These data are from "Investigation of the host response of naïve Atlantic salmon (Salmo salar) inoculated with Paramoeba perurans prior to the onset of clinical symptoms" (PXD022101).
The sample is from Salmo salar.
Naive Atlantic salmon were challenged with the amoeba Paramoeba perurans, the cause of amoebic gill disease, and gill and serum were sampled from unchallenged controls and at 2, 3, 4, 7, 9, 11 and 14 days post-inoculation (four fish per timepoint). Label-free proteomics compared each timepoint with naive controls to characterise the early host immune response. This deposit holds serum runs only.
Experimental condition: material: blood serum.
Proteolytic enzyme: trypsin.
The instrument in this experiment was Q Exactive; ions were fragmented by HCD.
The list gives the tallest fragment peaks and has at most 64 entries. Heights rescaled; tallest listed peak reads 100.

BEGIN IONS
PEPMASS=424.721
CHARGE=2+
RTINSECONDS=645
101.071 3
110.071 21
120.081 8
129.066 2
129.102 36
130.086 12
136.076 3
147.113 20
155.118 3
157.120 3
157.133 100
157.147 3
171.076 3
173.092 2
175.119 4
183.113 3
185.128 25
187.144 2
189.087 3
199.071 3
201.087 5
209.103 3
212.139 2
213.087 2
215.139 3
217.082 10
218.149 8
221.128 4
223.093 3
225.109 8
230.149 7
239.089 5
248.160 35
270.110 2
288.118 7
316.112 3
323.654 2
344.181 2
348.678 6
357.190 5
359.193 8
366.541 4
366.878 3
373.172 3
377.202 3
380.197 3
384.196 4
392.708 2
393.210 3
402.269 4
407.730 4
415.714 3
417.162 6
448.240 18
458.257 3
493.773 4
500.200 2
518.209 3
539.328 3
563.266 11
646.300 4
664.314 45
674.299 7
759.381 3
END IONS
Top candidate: ALTDAETK
Reliability: firm
Modified residues: none
Formula: C35H61N9O15
Monoisotopic mass: 847.4287 Da
Explained intensity: 71%
Measured neutral mass: 847.427 Da
Labelled peaks:
y1-18	129.10
y1-17	130.09
y1	147.11
a2	157.13
int. AE-28	173.09
b2	185.13
int. LT-28	187.14
int. TD-28	189.09
int. TD-18	199.07
int. AE	201.09
int. LT	215.14
int. TD	217.08
y2-18	230.15
y2	248.16
int. TDA-18	270.11
int. TDA	288.12
int. DAE	316.11
y6-18^2	323.65
y3-18	359.19
y3	377.20
y7-18^2	380.20
precursor-18^2	415.71
int. TDAE	417.16
y4	448.24
y5	563.27
y6-18	646.30
y6	664.31
y7-18	759.38